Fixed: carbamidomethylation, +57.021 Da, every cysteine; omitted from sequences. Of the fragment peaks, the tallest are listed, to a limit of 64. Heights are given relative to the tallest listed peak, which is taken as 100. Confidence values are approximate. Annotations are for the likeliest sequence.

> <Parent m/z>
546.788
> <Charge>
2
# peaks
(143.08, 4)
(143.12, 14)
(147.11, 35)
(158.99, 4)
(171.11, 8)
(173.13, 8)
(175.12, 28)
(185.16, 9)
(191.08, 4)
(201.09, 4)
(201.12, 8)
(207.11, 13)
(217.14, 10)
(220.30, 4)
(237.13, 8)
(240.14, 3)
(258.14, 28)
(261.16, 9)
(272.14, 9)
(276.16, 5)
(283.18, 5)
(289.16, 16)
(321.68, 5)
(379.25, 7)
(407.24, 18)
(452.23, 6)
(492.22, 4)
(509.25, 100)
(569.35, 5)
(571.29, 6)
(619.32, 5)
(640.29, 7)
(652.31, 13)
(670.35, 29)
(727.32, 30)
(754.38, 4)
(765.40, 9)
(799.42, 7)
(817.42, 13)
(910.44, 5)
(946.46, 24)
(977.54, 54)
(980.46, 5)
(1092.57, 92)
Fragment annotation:
- y1, 147.11
- y2, 276.16
- y8, 977.54
- b5, 571.29
- b6, 670.35
- b7, 817.42
- b8, 946.46
- b7-H2O, 799.42
- a3, 258.14
- precursor, 1092.57
Candidates:
#1 DGIREVFEK [confident, 98%]
PTMs: none
Molecular formula: C48H77N13O16
Share of listed intensity explained: 43%
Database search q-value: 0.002
From protein: Ras-like GTP-binding protein rhoA (rho-1, Q22038)
Residues: 165-173
Order not fixed by the main ion series: G2-E5

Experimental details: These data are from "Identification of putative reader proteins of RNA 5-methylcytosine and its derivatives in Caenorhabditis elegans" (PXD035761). Organism of origin: Caenorhabditis elegans. For digestion, trypsin was used. The measurements were made on Q Exactive. These are deconvoluted peaks, so an ion of higher charge, the precursor included, can appear at its 1+ m/z.